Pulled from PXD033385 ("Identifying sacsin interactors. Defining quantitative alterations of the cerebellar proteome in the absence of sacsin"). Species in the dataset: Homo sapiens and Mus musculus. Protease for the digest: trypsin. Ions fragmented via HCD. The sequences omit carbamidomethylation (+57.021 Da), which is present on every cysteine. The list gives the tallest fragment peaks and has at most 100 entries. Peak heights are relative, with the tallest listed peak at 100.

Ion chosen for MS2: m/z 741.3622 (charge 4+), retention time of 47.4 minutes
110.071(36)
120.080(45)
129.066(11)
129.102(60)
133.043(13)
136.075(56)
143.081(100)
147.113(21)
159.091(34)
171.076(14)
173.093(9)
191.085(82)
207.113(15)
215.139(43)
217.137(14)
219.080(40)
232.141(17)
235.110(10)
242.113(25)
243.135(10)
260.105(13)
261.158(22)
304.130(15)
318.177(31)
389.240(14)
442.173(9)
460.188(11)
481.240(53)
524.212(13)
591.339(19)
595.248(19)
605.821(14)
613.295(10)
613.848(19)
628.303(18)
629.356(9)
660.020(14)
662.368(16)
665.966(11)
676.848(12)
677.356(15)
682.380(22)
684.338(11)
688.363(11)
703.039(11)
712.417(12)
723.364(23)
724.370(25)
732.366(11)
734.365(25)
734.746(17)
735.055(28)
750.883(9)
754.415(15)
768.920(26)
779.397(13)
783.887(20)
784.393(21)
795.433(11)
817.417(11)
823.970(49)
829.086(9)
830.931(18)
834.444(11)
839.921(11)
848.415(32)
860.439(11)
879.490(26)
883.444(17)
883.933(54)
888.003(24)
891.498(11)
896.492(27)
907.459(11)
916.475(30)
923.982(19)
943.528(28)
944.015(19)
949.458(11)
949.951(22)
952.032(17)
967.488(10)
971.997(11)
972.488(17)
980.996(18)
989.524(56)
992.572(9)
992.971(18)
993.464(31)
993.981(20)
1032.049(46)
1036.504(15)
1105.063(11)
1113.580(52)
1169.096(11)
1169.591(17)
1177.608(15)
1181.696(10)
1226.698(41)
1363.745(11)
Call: SMSTAMQYCQQGLIHPHTGAVFKLEK
Posterior probability: 99%
Modified residues: only the fixed ones
Molecular formula: C129H204N36O38S3
Calculated monoisotopic mass: 2961.4299 Da
Intensity explained: 36%
Bonds covered: 13 of 25
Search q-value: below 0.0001
Source protein: Quinone oxidoreductase-like protein 2 (Cryzl2, Q3UNZ8)
Measured neutral mass: 2961.420 Da
Fragment annotation:
  191.085 a2
  129.102 y1-H2O
  136.075 immonium Y
  1113.580 y19^2
  823.970 y15^2
  1032.049 y18^2
  120.080 immonium F
  1226.698 y11
  219.080 b2
  110.071 immonium H
  943.528 y17-NH3^2
  879.490 y16-NH3^2
  888.003 y16^2
  682.380 y12^2
  147.113 y1
  613.848 y11^2
  1169.591 y20-NH3^2 iso1
  952.032 y17^2
  1177.608 y20^2
  389.240 y3
  133.043 immonium C(cam)
  1169.096 y20-NH3^2
  1363.745 y12
  1105.063 y19-NH3^2
  688.363 y18^3
  460.188 b5-H2O
  992.572 y9
  829.086 y21^3